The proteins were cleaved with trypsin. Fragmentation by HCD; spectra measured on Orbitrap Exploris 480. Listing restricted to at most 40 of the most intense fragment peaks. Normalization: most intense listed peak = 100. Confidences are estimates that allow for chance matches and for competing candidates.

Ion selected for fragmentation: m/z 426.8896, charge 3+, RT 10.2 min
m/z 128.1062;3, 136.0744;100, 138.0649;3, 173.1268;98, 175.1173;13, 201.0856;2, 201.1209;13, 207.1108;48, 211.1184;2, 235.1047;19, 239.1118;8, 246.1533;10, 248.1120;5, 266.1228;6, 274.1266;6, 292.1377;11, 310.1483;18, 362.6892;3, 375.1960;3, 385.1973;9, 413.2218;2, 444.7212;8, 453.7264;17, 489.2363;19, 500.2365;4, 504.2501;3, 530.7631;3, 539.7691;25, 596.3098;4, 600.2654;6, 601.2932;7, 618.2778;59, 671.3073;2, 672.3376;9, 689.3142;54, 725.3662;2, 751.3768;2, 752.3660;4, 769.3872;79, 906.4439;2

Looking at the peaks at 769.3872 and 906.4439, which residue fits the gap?
A difference of 137.0567 is observed; it matches histidine (H), residue mass 137.0589.

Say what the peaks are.
175.1173: y1
413.2218: y3
672.3376: y6
769.3872: y7
385.1973: y7^2
906.4439: y8
453.7264: y8^2
504.2501: y9^2
539.7691: y10^2
596.3098: y11^2
201.1209: b2
751.3768: y7-H2O
752.3660: y7-NH3
444.7212: y8-H2O^2
530.7631: y10-H2O^2
173.1268: a2
211.1184: int. TH-CO
239.1118: int. TH
292.1377: int. ATH-H2O
310.1483: int. ATH

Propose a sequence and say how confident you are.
{"SLATHPASTTHR": "99%"}

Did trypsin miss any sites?
There are none.

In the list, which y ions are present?
y1, y3, y6, y7, y8, y9, y10 and y11.

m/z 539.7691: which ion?
For m/z 539.7691, the assignment is y10^2: the last 10 residues (ATHPASTTHR), charge 2+.